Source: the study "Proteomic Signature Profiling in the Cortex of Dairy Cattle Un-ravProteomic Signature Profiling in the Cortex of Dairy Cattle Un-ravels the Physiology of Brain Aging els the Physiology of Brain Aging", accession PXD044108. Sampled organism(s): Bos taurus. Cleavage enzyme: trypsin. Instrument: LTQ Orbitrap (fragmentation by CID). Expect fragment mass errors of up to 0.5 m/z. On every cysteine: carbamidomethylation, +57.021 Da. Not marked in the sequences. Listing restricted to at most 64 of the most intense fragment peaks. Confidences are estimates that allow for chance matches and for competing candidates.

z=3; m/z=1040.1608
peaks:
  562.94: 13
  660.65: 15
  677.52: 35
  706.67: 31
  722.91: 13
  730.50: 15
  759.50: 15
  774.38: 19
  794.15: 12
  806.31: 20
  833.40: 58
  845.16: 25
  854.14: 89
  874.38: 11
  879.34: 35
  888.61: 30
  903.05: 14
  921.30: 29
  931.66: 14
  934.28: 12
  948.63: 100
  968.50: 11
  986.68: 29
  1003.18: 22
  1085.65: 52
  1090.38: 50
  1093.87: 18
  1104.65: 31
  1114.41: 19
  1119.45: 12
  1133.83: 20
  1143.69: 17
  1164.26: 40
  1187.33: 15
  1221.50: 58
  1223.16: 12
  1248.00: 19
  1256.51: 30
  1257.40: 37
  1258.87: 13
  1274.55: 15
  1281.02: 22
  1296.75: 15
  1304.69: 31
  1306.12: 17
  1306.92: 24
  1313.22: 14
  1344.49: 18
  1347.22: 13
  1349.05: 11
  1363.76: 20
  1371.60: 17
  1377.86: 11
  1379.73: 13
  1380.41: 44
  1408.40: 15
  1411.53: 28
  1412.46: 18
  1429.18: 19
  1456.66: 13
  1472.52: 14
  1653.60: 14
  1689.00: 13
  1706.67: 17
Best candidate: FLVFVANFDENDPKTFEGVDPQNTSMR selected as M+1 0.80; else FLVFVAN[Deamidated]FDENDPKTFEGVDPQNTSMR 0.05
From protein: Rab GDP dissociation inhibitor alpha (GDI1, P21856); Residues: 143-169; Measured neutral mass: 3117.461 Da (M+1 peak)
Fragment annotation (best match): [(677.52, "b6"), (706.67, "b12²⁺"), (774.38, "b7-NH3"), (833.40, "y7"), (854.14, "y15²⁺"), (948.63, "y8"), (968.50, "y17²⁺"), (1085.65, "b19²⁺"), (1090.38, "y19²⁺"), (1104.65, "y10"), (1164.26, "y20²⁺"), (1221.50, "y21²⁺"), (1256.51, "y22²⁺"), (1296.75, "b11"), (1306.12, "y23²⁺"), (1379.73, "y24²⁺"), (1411.53, "b12"), (1412.46, "b12+i"), (1429.18, "y25²⁺"), (1472.52, "b26²⁺"), (1706.67, "y15")]